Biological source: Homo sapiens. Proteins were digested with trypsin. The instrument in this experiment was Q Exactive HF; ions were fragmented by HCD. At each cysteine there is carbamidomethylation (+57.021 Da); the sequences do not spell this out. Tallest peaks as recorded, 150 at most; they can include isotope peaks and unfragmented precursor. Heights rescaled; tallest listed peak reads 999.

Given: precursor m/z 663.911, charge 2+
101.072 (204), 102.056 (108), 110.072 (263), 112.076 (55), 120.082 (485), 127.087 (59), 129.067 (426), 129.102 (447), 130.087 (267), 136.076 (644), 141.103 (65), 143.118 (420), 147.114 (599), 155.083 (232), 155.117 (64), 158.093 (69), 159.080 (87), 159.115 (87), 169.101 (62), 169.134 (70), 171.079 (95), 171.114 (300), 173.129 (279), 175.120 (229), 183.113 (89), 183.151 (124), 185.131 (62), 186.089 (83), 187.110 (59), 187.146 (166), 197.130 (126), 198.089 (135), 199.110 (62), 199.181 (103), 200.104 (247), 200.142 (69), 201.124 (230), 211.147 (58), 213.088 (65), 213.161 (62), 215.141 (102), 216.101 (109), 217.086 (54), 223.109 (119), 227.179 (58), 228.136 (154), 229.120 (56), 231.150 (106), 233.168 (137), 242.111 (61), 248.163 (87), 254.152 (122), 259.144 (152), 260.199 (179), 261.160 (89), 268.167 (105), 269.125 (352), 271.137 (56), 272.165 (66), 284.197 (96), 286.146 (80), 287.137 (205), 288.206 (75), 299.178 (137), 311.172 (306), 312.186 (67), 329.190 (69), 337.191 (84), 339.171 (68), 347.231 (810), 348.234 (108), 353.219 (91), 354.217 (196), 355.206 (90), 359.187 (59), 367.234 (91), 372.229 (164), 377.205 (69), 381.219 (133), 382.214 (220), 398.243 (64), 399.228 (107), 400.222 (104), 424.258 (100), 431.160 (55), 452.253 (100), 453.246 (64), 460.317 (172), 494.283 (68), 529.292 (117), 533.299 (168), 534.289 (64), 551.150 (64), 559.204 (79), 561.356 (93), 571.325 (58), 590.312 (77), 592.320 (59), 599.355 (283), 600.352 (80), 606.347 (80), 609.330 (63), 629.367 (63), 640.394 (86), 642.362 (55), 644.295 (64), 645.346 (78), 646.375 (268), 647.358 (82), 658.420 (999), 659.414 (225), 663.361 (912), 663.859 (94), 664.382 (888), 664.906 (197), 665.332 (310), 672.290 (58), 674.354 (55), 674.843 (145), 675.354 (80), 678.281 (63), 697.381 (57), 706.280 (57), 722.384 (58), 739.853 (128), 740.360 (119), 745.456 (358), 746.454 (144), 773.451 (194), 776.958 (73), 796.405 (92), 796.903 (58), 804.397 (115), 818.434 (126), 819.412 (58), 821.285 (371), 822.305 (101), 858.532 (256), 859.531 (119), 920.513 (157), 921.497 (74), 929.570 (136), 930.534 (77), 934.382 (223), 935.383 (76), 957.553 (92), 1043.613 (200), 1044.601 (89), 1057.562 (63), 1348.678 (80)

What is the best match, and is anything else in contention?
GLLNAIVIK[+27.9949]ETK 0.90

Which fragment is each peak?
147.114 [y1]; 248.163 [y2]; 377.205 [y3]; 533.299 [y4]; 646.375 [y5]; 745.456 [y6]; 858.532 [y7]; 929.570 [y8]; 1043.613 [y9]; 171.114 [b2]; 284.197 [b3]; 398.243 [b4]; 129.102 [y1-H2O]; 130.087 [y1-NH3]; 359.187 [y3-H2O]; 381.219 [b4-NH3]; 452.253 [b5-NH3]; 143.118 [a2]; 102.056 [imm(E)]; 746.454 [y6 isotope]; 859.531 [y7 isotope]

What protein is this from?
Ornithine aminotransferase, mitochondrial (OAT, P04181), residues 375 to 386.

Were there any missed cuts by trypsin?
None.

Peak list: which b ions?
b2, b3 and b4.